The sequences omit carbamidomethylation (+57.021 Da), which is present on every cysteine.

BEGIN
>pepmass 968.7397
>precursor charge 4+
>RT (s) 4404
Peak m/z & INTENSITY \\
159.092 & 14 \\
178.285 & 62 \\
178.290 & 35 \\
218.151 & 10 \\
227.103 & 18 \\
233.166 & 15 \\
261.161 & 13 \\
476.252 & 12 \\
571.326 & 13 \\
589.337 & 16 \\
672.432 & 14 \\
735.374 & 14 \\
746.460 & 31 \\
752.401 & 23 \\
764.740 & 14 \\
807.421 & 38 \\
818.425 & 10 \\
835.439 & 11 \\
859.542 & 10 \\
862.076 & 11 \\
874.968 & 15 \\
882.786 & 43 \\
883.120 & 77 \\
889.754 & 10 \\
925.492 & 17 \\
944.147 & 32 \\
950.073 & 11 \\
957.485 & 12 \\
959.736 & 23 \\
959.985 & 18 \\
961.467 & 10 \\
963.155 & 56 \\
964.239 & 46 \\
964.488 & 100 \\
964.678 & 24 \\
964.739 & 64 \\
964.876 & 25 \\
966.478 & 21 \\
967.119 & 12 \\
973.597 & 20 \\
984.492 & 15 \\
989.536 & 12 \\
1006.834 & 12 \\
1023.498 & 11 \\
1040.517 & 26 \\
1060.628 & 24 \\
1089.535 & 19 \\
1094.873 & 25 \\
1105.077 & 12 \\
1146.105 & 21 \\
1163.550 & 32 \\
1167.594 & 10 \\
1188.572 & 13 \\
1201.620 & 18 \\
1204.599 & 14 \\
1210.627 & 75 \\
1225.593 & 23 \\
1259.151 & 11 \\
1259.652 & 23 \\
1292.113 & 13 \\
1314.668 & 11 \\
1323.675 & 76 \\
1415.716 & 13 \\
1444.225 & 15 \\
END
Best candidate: EFEQIYPKPGWVEHDPMEIWATQSSTLVE(+14.02)VLAK
Confidence: doubtful, 35%
Precursor neutral mass: 3870.930 Da
Peaks accounted for: 159.092 is imm W, 218.151 is y2, 672.432 is y6, 964.239 is parent-H2O^4, 964.488 is parent-NH3^4, 964.739 is parent-NH3^4+i, 967.119 is b24^3, 973.597 is y9, 1060.628 is y10, 1163.550 is b19^2, 1292.113 is b21^2

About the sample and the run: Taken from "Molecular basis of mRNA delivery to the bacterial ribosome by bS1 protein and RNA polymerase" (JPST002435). In terms of species, the sample is from Escherichia coli. Sample conditions: fraction: peptide SEC fraction 5. The digesting enzyme was trypsin. Instrument and fragmentation method: Orbitrap Fusion Lumos, HCD.